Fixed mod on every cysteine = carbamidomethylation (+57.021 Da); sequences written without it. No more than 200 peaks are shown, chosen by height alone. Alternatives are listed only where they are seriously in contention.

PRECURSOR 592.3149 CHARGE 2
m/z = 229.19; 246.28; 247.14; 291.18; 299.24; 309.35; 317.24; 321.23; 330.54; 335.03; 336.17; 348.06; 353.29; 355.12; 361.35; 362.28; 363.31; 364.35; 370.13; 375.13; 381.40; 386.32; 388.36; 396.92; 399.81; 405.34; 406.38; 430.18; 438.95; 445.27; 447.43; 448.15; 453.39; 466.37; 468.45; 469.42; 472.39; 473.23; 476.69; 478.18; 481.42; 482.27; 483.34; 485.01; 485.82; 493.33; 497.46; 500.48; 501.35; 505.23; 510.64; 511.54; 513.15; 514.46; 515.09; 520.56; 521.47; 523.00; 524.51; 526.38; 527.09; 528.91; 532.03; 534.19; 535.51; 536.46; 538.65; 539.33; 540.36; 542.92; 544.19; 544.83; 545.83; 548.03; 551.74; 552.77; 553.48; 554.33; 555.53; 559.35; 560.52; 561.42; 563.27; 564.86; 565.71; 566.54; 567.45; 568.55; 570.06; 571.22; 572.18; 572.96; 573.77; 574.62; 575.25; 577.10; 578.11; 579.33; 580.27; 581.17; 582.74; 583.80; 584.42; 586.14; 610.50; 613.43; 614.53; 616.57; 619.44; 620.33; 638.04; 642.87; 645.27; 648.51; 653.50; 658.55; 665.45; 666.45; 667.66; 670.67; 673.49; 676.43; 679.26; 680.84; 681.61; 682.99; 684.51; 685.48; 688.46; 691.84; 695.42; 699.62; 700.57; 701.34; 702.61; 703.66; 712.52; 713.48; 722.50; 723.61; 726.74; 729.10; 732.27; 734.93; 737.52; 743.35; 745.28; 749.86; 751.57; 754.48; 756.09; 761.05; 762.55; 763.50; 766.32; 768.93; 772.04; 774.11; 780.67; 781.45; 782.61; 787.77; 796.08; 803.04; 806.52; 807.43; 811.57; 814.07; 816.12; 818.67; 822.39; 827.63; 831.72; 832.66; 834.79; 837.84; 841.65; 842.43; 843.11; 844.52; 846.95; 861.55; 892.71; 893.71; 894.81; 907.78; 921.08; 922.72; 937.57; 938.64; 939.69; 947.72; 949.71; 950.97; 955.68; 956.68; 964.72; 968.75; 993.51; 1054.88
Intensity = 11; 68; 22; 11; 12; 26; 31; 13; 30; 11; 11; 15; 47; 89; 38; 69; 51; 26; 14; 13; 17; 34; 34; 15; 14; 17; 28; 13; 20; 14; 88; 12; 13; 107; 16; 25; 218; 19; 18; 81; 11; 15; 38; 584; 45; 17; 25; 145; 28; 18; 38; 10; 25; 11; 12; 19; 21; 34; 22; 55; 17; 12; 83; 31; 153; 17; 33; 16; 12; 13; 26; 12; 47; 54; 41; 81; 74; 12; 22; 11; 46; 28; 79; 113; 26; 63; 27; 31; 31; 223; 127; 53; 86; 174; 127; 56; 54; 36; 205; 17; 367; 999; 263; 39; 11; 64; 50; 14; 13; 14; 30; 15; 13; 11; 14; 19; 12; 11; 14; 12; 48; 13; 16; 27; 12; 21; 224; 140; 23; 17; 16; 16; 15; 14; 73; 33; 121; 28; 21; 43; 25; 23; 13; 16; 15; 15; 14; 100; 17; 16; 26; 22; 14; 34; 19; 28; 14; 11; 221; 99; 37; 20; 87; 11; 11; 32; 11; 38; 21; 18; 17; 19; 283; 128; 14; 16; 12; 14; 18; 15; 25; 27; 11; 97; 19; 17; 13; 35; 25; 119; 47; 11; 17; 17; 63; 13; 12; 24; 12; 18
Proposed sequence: NTHFIVPEAR
Probability correct: 0.99
Modifications: none | Elemental formula: C53H82N16O15 | Theoretical neutral mass: 1182.6146 Da | Precursor mass error: +0.6 ppm | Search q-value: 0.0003 | Protein: CENP-V/GFA domain-containing protein (SELMODRAFT_97427, D8RMT8) | Position in protein: 41-50
Ions assigned:
y2	246.28
b3	353.29
y4	472.39
y4 isotope	473.23
b4-17	483.34
y8^2	485.01
b4	500.48
b4 isotope	501.35
y9^2	535.51
y5-18	553.48
y5-18 isotope	554.33
precursor-18^2	583.80
b5	613.43
y6	684.51
b6	712.52
b6 isotope	713.48
y7	831.72
y7 isotope	832.66
b8	938.64
b8 isotope	939.69
y8	968.75

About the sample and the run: Sample origin: Selaginella moellendorffii. Sample details: run type: fraction series; material: green tissue; extract: native protein extract, size exclusion chromatography; fraction: SEC fraction 30. Digestion was done with trypsin. Mass spectrometer: Orbitrap Fusion Lumos. The fragment scans are low resolution (about ±0.5 m/z).